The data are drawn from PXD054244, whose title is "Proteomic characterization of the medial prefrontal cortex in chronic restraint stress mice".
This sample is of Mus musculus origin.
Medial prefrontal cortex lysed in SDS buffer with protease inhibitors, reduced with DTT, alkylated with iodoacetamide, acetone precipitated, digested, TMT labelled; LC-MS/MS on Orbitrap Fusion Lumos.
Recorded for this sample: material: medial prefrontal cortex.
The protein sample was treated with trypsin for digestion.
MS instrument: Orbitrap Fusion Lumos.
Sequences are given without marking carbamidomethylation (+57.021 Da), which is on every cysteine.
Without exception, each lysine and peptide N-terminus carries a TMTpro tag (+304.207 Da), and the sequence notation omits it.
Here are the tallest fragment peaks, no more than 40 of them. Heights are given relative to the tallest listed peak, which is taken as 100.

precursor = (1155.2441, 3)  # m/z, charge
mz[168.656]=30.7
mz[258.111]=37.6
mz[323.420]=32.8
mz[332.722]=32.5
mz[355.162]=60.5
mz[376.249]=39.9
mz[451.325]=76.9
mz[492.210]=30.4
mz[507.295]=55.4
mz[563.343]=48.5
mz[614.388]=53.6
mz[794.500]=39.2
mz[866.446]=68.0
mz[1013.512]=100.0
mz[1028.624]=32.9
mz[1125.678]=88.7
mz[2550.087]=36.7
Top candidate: AMPDFFPEQQVEDSACPITSDLETK, probability 0.90
Modifications: only the fixed ones | Elemental formula: C139[13C]14H237N31[15N]4O51S2 | Backbone bonds with an ion: 6 of 24 | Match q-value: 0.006 | Protein: 480-kDa ankyrinG (Ank3, W6PPR4) | Location: 2809-2833 | Species: Mus musculus | Precursor neutral mass: 3462.710 Da | Order not fixed by the main ion series: P3-F5, P7-D21, L22-T24
Peak labels: 258.111: EQ internal, 355.162: PEQ internal, 376.249: b1, 451.325: y1, 507.295: b2, 794.500: y4, 866.446: b5, 1013.512: b6